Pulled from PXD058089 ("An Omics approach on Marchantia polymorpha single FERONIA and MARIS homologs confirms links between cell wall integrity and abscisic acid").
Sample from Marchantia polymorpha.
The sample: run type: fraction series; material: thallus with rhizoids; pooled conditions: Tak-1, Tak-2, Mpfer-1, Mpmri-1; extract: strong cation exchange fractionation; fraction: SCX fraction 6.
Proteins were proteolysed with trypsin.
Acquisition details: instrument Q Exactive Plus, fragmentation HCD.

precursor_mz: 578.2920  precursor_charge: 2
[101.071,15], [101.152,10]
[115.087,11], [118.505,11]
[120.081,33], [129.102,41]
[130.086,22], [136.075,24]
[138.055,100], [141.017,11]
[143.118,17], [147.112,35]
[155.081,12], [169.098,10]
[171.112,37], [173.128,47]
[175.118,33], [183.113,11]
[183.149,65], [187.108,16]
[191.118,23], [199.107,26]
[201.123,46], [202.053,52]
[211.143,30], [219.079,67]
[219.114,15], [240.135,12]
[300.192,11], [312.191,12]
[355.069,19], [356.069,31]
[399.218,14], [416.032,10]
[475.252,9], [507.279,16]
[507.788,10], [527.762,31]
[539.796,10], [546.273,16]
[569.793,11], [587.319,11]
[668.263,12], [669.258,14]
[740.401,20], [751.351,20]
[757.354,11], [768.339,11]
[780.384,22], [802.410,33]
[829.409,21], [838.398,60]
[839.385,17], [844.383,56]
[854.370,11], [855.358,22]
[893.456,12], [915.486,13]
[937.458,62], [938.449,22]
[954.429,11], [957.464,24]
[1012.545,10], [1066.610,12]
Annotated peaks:
101.071  Imm-Q
129.102  y1-H2O
130.086  y1-NH3
136.075  Imm-Y
147.112  y1
171.112  a2
199.107  b2
312.191  b3
399.218  b4
527.762  y9^2+
757.354  y6
780.384  y7-CH4SO
844.383  y7
957.464  y8
Candidate: TPLSTYM[Oxidation]AQK (0.95)
Calculated monoisotopic mass: 1154.5642 Da | Mass error: +4.6 ppm | Precursor neutral mass: 1154.569 Da